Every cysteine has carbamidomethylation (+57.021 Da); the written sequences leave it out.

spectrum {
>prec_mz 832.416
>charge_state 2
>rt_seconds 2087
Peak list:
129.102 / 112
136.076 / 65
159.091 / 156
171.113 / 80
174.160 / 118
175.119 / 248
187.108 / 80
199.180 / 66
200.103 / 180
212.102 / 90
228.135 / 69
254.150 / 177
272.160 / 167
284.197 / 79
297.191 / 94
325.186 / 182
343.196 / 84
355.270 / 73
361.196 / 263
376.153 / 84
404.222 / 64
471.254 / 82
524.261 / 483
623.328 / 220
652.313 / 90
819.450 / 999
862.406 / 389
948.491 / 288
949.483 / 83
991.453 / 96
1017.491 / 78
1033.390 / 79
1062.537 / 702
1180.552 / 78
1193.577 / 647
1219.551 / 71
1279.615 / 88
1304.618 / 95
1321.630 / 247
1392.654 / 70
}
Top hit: LGTAQMNEPVVYWR
P(correct): 99%
Mods: none
Elemental formula: C75H114N20O21S
Bonds covered: 11 of 13
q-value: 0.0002
Protein match: Clathrin heavy chain (BN1205_084360, B9PTE8)
Marked peaks: 175.119 y1; 361.196 y2; 524.261 y3; 623.328 y4; 819.450 y6; 948.491 y7; 1062.537 y8; 1193.577 y9; 1321.630 y10; 1392.654 y11; 171.113 b2; 272.160 b3; 343.196 b4; 471.254 b5; 1304.618 y10-NH3; 652.313 y10-H2O(2+); 254.150 b3-H2O; 325.186 b4-H2O; 200.103 AQ internal; 136.076 Y immonium; 159.091 W immonium

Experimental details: Organism: Toxoplasma gondii RH. The sample: strain: RH Δku80 TATi; material: tachyzoites; treatment: biotin; dose: 150 µM; time: 24 h; medium: ED1 medium in human foreskin fibroblasts; extract: streptavidin pulldown. Digestion: trypsin. MS instrument: Q Exactive.